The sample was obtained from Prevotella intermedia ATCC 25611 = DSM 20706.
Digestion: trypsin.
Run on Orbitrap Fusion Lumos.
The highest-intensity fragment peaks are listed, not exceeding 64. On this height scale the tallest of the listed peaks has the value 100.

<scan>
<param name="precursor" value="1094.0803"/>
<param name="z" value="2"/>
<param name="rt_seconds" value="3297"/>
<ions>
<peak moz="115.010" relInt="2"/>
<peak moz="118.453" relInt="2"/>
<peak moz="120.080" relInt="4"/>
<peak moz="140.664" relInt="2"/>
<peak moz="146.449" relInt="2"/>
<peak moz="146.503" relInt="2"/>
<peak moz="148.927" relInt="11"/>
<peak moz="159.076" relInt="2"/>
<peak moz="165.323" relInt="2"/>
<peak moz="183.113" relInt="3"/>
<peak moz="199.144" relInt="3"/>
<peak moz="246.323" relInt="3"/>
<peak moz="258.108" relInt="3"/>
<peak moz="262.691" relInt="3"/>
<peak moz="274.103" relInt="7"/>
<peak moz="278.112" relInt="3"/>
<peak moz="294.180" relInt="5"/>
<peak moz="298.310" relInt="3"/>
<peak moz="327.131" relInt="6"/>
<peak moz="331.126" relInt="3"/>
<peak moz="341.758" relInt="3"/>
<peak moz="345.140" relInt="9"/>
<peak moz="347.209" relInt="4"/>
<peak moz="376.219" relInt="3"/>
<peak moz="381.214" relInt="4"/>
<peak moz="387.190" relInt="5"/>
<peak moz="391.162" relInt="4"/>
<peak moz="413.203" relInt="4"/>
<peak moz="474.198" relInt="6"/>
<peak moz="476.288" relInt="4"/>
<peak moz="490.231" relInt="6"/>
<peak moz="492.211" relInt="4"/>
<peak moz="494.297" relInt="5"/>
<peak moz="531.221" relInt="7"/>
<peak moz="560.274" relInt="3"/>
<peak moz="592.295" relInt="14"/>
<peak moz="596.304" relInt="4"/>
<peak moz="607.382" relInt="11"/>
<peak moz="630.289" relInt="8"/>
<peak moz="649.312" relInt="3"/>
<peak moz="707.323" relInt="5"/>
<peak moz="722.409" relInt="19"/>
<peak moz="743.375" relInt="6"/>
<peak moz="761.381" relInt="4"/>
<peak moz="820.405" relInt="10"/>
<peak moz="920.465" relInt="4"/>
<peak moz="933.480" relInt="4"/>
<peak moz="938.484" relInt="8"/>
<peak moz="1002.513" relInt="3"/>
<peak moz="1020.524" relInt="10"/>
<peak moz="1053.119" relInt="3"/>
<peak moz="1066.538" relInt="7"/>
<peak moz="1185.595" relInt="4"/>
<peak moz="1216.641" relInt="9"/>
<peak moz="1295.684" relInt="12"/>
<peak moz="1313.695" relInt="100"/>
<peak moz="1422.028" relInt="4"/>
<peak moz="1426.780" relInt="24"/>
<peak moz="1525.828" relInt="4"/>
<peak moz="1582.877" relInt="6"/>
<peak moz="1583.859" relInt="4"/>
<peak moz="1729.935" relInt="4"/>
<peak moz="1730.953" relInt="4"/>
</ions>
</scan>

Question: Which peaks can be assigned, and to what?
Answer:
120.080 → imm F
159.076 → SA internal
183.113 → b2-H2O
258.108 → EQ internal
274.103 → SAD internal
294.180 → PPV internal
327.131 → SEQ-H2O internal
345.140 → SEQ internal
376.219 → y3
381.214 → PPVS internal
387.190 → b4
391.162 → DAFG internal
494.297 → PPVSI internal
592.295 → y5
607.382 → PPVSIL internal
707.323 → y6
743.375 → b8-H2O
761.381 → b8
820.405 → y7
933.480 → y8
1002.513 → y9-H2O
1020.524 → y9
1216.641 → y11
1295.684 → y12-H2O
1313.695 → y12
1426.780 → y13
1525.828 → y14
1582.877 → y15
1729.935 → y16

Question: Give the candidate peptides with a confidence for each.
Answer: LSADAFGVLPPVSILDSEQTK
Estimated confidence: very strong

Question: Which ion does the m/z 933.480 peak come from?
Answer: The signal at m/z 933.480 is annotated y8: the last 8 residues (ILDSEQTK), charge 1+.

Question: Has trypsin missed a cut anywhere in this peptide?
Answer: No missed cleavages.

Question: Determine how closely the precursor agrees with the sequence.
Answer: -0.5 ppm, based on a calculated m/z of 1094.0808.

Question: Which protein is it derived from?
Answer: Phosphoenolpyruvate carboxykinase (ATP) (pckA, A0A2D3L7E1), residues 357 to 377.